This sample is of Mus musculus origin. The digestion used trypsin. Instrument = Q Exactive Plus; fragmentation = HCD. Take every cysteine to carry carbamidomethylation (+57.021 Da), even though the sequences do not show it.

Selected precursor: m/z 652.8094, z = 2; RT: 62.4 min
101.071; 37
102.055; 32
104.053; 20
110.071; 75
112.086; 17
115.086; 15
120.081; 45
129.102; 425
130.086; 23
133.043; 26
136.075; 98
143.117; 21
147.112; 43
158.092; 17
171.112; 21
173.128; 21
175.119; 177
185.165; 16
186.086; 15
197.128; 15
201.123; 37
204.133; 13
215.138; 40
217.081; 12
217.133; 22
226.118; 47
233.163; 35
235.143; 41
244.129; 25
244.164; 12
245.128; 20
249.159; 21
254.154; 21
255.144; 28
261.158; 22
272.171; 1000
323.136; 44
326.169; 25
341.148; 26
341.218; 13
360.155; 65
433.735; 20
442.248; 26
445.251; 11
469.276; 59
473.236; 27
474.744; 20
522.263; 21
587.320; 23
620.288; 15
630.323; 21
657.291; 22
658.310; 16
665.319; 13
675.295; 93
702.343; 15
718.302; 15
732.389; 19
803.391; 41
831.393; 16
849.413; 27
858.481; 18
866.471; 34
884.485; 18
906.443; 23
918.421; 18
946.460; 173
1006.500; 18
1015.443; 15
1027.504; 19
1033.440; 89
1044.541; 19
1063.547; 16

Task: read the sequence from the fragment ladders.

From precursor m/z 652.8094 and charge 2+, the neutral mass comes to 1303.604 Da.

Start at 19.018 (water plus a proton) and follow the y series from the C-terminus:
y1 175.119: +156.101 = R
y2 272.171: +97.052 = P
y? 587.320: +315.149 = a gap, not read here
y? 702.343: +115.023 = D
y? 849.413: +147.070 = F
y? 946.460: +97.047 = P
Mass difference, last y ion to MH+: 358.15 = a gap, not read here

b-ion series, N-terminus onward, starting at 1.007 (a proton):
b? 718.302: +717.295 = a gap, not read here
b? 831.393: +113.091 = L/I
b? 918.421: +87.028 = S
b? 1033.440: +115.019 = D
From the final b ion to the whole peptide (MH+ minus water): 253.16 = possibly P + R (order not shown)

These singly charged ions give only part of the sequence: [358.15 Da]PFDLSDPR. Any L could be I.

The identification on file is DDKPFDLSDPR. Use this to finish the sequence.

358.15: DDK, 358.149 by calculation
Total: 1303.604 Da calculated, 1303.604 Da from the precursor.

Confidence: 98%
Annotation:
ion	m/z
imm R-NH3	112.086
imm F	120.081
y1-NH3	158.092
internal LS-CO	173.128
y1	175.119
internal LS	201.123
internal PF-CO	217.133
internal DK	244.129
internal PF	245.128
y2-NH3	255.144
y2	272.171
b3-H2O	341.148
internal PFD	360.155
internal PFDL	473.236
y5	587.320
internal PFDLSD	675.295
y6	702.343
b6	718.302
a7	803.391
b7	831.393
y7	849.413
b8	918.421
y8	946.460
b9-H2O	1015.443
b9	1033.440